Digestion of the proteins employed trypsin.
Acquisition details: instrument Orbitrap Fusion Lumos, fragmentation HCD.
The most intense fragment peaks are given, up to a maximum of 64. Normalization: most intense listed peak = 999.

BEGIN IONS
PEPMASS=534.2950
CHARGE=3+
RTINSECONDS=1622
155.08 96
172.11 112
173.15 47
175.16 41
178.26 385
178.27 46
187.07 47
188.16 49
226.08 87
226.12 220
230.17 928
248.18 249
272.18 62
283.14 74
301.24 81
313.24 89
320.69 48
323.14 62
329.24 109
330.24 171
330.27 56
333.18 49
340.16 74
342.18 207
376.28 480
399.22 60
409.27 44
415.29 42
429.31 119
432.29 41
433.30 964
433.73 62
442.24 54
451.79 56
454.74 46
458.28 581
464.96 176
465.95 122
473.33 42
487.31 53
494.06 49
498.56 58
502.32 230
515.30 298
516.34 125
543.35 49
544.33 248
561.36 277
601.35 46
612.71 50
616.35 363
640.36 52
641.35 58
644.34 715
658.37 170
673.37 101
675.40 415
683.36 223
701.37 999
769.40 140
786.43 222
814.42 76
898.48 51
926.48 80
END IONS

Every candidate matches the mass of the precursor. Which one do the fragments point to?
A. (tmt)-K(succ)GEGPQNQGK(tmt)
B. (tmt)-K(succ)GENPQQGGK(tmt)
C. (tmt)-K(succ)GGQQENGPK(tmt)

(tmt)-K(succ)GEGPQNQGK(tmt), choice A. The matched b and y ions number 9 for A, 5 for B and 4 for C.

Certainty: 90%
Fragment matches:
m/z 701.37: b4
m/z 433.30: y2
m/z 230.17: intact tag
m/z 644.34: b3
m/z 458.28: b1
m/z 376.28: y1
m/z 675.40: y4
m/z 616.35: a3
m/z 515.30: b2
m/z 561.36: y3
m/z 544.33: y3-NH3
m/z 683.36: b4-H2O
m/z 786.43: y5-NH3
m/z 226.12: int PQ
m/z 342.18: b4-H2O++
m/z 658.37: y4-NH3
m/z 673.37: a4
m/z 155.08: int GP
m/z 926.48: b6
m/z 283.14: int GPQ
m/z 340.16: int PQN
m/z 442.24: y6-NH3++
m/z 487.31: a2
m/z 898.48: a6
m/z 543.35: y3-H2O
m/z 187.07: int GE
m/z 454.74: b6-H2O++
m/z 415.29: y2-H2O